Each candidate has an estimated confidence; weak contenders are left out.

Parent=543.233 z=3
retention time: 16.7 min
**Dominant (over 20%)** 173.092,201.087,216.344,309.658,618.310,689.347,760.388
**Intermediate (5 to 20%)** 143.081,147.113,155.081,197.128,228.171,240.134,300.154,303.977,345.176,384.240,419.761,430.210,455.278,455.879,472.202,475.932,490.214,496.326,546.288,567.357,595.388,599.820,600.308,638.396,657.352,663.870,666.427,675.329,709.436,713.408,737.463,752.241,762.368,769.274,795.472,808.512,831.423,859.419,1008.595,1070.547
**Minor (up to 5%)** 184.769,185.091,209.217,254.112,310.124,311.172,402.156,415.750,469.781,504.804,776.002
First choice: EAHSDDNPSEGDGAVK (probable, 90%)
Mods: none; Elemental formula: C64H98N20O30; Intensity explained: 25%; Backbone bonds with an ion: 6 of 15; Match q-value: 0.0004; Neutral mass: 1626.677 Da
Fragment assignments: 147.113 is y1, 173.092 is a2, 201.087 is b2, 228.171 is y2-H2O, 430.210 is y9^2, 546.288 is y6, 675.329 is y7, 752.241 is b7-NH3, 762.368 is y8, 769.274 is b7, 859.419 is y9

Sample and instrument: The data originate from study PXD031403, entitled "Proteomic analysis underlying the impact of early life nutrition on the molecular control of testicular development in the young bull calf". Material from Bos taurus was analysed. Sample details: material: testes parenchyma. Digest: trypsin. The instrument in this experiment was Q Exactive; ions were fragmented by HCD.